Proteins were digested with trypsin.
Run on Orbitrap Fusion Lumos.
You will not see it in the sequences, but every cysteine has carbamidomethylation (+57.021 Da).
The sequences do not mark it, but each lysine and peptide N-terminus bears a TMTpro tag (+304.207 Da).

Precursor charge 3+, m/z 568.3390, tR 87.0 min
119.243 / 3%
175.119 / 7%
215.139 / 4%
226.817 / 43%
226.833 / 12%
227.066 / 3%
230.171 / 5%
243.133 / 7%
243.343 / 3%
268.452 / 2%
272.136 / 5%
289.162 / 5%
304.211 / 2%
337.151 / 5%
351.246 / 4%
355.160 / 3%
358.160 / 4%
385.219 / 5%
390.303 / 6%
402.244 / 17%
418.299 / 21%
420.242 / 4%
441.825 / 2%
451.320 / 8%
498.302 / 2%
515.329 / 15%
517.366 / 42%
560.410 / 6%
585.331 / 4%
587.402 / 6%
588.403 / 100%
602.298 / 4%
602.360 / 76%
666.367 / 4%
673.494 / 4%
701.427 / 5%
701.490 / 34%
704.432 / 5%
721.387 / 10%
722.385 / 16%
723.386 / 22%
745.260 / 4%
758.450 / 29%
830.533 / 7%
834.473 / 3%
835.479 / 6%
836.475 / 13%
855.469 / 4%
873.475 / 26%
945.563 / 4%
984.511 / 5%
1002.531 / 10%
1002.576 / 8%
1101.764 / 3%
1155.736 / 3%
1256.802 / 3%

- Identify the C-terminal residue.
  Arginine (R)

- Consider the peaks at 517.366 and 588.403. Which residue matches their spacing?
  The gap amounts to 71.037; the matching residue is alanine (A) at residue mass 71.037.

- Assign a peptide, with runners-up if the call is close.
    LVALEDGVSLLNR - 0.99

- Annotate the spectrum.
  175.119	y1
215.139	internal-LE-CO
243.133	internal-LE
272.136	y2-NH3
289.162	y2
358.160	internal-LED
385.219	y3-NH3
390.303	a1
402.244	y3
418.299	b1
498.302	y4-NH3
515.329	y4
517.366	b2
560.410	a3
585.331	y5-NH3
588.403	b3
602.360	y5
673.494	a4
701.427	y6
701.490	b4
758.450	y7
830.533	b5
855.469	y8-H2O
873.475	y8
945.563	b6
984.511	y9-H2O
1002.576	b7

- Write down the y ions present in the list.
  y1, y2, y3, y4, y5, y6, y7 and y8.